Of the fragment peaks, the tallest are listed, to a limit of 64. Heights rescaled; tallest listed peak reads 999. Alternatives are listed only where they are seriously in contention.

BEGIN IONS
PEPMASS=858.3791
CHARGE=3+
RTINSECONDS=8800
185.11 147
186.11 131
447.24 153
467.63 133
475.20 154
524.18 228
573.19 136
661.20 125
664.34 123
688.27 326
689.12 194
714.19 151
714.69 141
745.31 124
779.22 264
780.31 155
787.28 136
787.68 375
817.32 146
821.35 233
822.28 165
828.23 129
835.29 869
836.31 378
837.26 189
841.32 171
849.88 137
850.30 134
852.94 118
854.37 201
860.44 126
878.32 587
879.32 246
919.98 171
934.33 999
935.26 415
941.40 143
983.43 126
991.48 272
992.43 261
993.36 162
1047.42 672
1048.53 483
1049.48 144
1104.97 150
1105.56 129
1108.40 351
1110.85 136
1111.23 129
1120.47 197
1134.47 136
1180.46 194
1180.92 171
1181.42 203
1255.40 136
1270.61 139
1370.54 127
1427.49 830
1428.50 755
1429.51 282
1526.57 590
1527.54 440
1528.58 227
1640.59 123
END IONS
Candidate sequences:
#1 (-17.03)-QLLHWC(+57.02)GDDFDGVIVFDEC(+57.02)HK 99%
Modified residues: cyclisation to pyroglutamate on the N-terminus, carbamidomethylation on C6 and carbamidomethylation on C19
Chemical formula: C115H161N29O35S2
Precursor mass error: +0.1 ppm
Explained intensity: 60%
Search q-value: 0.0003
Protein: Protein strawberry notch homolog 1 (Sbno1, Q689Z5)
Order taken from the database: Q1-H4, E18-K21
Annotation:
934.33 y_7
835.29 y_6
1427.49 b_12
1428.50 b_12 isotope
1047.42 y_8
1526.57 b_13
878.32 b_7
1048.53 y_8 isotope
1527.54 b_13 isotope
935.26 y_7 isotope
836.31 y_6 isotope
1108.40 b_9
688.27 y_5
879.32 b_7 isotope
821.35 b_6
524.18 y_8++
475.20 b_4
447.24 a_4
714.19 b_12++
817.32 y_6-H2O
573.19 y_4
1255.40 b_10
850.30 a_7
467.63 y_7++
1370.54 b_11
661.20 b_5

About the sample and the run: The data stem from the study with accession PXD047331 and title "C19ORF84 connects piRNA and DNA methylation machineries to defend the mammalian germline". organism=Mus musculus. The protease here was trypsin. The measurements used Orbitrap Fusion Lumos as the mass spectrometer and HCD for fragmentation. Fragment tolerance: 0.5 m/z.